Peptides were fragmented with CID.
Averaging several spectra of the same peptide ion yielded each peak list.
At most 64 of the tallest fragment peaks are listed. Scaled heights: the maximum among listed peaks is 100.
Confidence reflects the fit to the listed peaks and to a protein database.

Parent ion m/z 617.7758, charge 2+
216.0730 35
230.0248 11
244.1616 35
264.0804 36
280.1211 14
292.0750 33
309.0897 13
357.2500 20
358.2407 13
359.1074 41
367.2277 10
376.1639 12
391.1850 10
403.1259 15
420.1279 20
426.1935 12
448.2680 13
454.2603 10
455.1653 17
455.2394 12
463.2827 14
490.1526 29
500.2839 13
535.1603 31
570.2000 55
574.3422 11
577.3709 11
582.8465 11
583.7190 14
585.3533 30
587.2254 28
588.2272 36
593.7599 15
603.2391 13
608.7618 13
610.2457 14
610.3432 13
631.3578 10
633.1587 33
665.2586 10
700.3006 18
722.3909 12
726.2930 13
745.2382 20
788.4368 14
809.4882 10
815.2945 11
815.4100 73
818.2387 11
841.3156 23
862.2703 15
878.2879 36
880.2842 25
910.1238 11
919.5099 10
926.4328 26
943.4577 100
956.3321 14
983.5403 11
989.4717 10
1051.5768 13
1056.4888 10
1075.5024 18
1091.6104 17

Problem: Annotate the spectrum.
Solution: 943.46 (y8); 815.41 (y7); 264.08 (a2); 878.29 (b7); 244.16 (y2); 292.08 (b2); 633.16 (b5-17); 535.16 (b4); 585.35 (y5); 490.15 (int. MQDD); 926.43 (y8-17); 420.13 (b3); 745.24 (b6-18); 357.25 (y3); 608.76 (precursor-18^2); 455.24 (y4-17); 454.26 (y4-18); 1056.49 (y9-18)

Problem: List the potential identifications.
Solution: C(+57.02)MQDDLDIPK (0.99)